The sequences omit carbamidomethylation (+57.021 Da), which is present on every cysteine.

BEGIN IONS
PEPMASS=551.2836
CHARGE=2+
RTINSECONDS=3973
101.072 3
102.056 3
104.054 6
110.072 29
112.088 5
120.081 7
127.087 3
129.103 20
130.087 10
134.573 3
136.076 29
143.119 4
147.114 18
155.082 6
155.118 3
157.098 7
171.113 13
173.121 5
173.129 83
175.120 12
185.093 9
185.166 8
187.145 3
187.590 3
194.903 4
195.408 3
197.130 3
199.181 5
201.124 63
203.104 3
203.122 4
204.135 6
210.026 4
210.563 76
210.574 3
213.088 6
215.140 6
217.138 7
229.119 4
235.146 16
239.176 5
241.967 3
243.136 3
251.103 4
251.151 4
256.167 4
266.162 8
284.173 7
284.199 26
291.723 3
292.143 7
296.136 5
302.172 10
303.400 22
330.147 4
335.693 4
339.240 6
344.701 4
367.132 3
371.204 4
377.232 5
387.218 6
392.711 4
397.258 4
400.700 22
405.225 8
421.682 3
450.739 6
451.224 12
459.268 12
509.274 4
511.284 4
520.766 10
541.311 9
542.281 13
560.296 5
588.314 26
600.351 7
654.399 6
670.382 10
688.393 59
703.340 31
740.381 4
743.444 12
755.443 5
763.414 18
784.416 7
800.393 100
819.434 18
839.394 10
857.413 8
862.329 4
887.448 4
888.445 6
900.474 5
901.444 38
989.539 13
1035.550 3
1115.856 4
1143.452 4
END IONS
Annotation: 175.12 -> y1, 459.27 -> y4, 588.31 -> y5, 703.34 -> y6, 800.39 -> y7, 400.70 -> y7++, 901.44 -> y8, 451.22 -> y8++, 201.12 -> b2, 302.17 -> b3, 173.13 -> a2, 542.28 -> precursor-H2O++, 102.06 -> Imm-E, 112.09 -> Imm-R-NH3
Putative peptide: SITPDENLGR, 99%
Mods: none | Precursor mass error: +5.8 ppm | Intensity explained: 37% | Bonds covered: 6 of 9 | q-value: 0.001 | From protein: OCIA domain-containing protein 1 (asrij, Q9W1X9) | Protein positions: 124-133 | Precursor neutral mass: 1100.553 Da | Cleavage: one end was not made by the enzyme

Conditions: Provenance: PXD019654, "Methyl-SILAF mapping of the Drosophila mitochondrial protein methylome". The sample material stems from Drosophila melanogaster. The proteins were cleaved with trypsin. Fragmentation was done with HCD.